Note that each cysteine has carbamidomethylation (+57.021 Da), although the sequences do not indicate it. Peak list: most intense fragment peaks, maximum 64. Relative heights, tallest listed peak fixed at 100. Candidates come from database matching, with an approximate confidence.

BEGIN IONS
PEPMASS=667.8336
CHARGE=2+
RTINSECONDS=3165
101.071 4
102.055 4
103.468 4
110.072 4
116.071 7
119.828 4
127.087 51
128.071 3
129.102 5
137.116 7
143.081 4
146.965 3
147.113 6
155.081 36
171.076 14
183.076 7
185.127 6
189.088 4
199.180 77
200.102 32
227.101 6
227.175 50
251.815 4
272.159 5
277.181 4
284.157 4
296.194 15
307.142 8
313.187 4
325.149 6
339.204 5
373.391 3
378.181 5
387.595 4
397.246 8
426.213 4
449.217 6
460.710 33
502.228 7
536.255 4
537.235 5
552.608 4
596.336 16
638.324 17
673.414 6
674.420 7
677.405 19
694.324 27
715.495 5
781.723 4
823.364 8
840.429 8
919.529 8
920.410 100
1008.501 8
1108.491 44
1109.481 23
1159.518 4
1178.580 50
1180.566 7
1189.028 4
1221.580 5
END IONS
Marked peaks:
147.113 y1
307.142 y2
378.181 y3
449.217 y4
536.255 y5
694.324 y7
823.364 y8
920.410 y9
460.710 y9²⁺
1108.491 y11
1221.580 y12
227.175 b2
129.102 y1-H2O
502.228 y10-H2O²⁺
296.194 b3-H2O
397.246 b4-H2O
199.180 a2
143.081 internal AA
171.076 internal ST-H2O
189.088 internal ST
227.101 internal PE
102.055 immonium E
Best candidate: ILSTPEGTSAACK - 99%
Calculated mass: 1333.6548 Da; Precursor error: -1.6 ppm; Explained intensity: 52%; Cleavages seen: 10 of 12; Residues the ladder does not order: S3-T4, G7-T8

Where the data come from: Sample: Homo sapiens. Recorded for this sample: material: cultured cells; method: SILAC triplex (light, medium, heavy), Q Exactive HCD DDA; mixed cell types: embryonic stem cells, embryonic stem cell-derived MSC, bone marrow-derived MSC; extract: chromatin-bound protein fraction; fraction: 6. These are HCD spectra.